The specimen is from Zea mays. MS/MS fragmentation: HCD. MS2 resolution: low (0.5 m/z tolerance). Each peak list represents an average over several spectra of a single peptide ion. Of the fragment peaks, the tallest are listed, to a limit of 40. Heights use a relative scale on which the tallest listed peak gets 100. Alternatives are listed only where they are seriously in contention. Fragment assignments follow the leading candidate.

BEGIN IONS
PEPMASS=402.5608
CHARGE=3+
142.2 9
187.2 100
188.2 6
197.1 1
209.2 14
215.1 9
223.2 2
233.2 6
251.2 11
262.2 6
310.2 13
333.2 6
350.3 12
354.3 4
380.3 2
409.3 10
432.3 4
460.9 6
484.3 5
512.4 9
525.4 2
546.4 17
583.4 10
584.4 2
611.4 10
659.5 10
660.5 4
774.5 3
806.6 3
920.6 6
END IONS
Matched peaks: 187.2 a2, 215.1 b2, 310.2 y2, 409.3 y3, 432.3 y7 2+, 460.9 y8 2+, 546.4 y4, 659.5 y5, 660.5 b7, 806.6 y6, 920.6 y8
Likeliest peptide: TLAGGFIHVYK (0.99)
Modifications: none; Formula: C58H88N14O14; Calculated mass: 1204.6604 Da; Explained intensity: 60%; Bonds covered: 8 of 10; Order not shown by the fragments: T1-L2, Y10-K11